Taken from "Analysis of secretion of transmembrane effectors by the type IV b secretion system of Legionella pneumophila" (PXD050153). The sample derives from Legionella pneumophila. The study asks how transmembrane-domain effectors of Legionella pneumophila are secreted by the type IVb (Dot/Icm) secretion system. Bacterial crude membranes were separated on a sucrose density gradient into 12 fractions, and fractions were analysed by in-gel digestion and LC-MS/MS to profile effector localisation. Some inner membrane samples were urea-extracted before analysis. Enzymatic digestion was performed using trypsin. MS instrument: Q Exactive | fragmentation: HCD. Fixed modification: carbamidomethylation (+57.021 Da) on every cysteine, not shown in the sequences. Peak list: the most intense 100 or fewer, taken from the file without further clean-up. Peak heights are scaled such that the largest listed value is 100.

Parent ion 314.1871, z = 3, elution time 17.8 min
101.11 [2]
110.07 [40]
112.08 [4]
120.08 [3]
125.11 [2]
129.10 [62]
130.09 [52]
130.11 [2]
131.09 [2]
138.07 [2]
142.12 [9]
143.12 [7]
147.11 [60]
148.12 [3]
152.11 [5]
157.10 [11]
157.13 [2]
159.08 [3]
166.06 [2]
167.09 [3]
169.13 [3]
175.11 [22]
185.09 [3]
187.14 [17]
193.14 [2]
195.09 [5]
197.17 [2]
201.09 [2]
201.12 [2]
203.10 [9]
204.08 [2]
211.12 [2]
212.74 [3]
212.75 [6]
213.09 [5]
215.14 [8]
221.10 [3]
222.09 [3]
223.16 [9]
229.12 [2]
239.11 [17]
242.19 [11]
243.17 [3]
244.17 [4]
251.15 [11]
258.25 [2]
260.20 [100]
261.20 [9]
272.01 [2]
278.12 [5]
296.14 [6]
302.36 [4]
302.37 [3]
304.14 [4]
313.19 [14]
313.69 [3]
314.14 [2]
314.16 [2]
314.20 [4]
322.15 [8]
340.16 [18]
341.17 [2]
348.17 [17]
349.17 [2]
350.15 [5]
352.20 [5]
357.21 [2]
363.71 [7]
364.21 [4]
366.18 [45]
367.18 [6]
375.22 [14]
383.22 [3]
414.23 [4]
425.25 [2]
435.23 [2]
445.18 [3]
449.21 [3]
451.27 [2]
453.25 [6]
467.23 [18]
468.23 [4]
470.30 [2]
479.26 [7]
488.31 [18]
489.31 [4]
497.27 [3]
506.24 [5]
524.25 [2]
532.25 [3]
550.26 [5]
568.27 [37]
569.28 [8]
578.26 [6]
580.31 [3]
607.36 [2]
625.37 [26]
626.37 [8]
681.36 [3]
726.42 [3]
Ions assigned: 147.11 y1 +K | 260.20 y2 +L | 375.22 y3 +D | 488.31 y4 +I | 625.37 y5 +H | 726.42 y6 +T | 363.71 y6++ | 414.23 y7++ +T | 215.14 b2 +LT | 453.25 b4 +TH | 681.36 b6 +ID | 129.10 y1-H2O | 130.09 y1-NH3 | 242.19 y2-H2O | 243.17 y2-NH3 | 357.21 y3-H2O | 470.30 y4-H2O | 607.36 y5-H2O | 435.23 b4-H2O | 187.14 a2 | 425.25 a4 | 175.11 TT-CO internal | 185.09 TT-H2O internal | 201.12 ID-CO internal | 203.10 TT internal | 211.12 TH-CO internal | 221.10 TH-H2O internal | 223.16 HI-CO internal | 229.12 ID internal | 239.11 TH internal | 251.15 HI internal | 322.15 TTH-H2O internal | 340.16 TTH internal | 352.20 THI internal | 366.18 HID internal | 467.23 THID internal | 479.26 HIDL internal | 101.11 immonium K | 110.07 immonium H | 130.11 y1-H2O isotope | 131.09 y1-NH3 isotope | 148.12 y1 isotope | 261.20 y2 isotope | 341.17 TTH internal isotope | 364.21 y6++ isotope | 367.18 HID internal isotope | 468.23 THID internal isotope | 489.31 y4 isotope | 626.37 y5 isotope
ID: LTTHIDLK - 0.99
PTMs: none | Mass error: +0.6 ppm | Share of listed intensity explained: 73% | Bonds covered: 7 of 7 | Measured neutral mass: 939.539 Da